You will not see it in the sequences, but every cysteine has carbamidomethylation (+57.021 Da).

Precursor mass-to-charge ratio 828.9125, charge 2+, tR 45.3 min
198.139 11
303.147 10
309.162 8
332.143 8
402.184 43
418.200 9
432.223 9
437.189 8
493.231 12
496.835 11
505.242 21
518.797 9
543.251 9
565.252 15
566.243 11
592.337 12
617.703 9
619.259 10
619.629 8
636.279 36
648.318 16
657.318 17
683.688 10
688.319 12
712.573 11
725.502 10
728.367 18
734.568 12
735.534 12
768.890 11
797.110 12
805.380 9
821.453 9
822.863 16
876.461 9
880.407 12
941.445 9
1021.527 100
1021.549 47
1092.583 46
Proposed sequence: MAQAYAPFANGGFLAK (0.70); or something unlisted (0.30)
Measured neutral mass: 1655.810 Da
Peak annotations:
198.139 11 unknown
303.147 10 a3
309.162 8 unknown
332.143 8 unknown
402.184 43 b4
418.200 9 unknown
432.223 9 unknown
437.189 8 unknown
493.231 12 unknown
496.835 11 unknown
505.242 21 unknown
518.797 9 unknown
543.251 9 unknown
565.252 15 b5
566.243 11 unknown
592.337 12 y6
617.703 9 unknown
619.259 10 b6-NH3
619.629 8 unknown
636.279 36 b6
648.318 16 unknown
657.318 17 unknown
683.688 10 unknown
688.319 12 unknown
712.573 11 unknown
725.502 10 unknown
728.367 18 unknown
734.568 12 unknown
735.534 12 unknown
768.890 11 unknown
797.110 12 unknown
805.380 9 unknown
821.453 9 unknown
822.863 16 unknown
876.461 9 unknown
880.407 12 b8
941.445 9 unknown
1021.527 100 unknown
1021.549 47 y10
1092.583 46 y11

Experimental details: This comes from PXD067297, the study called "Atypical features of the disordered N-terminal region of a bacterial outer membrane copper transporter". Sample origin: Caulobacter vibrioides NA1000. Recorded for this sample: strain: NA1000; medium: PYE. Enzyme used for proteolysis: trypsin. Which instrument? timsTOF Pro.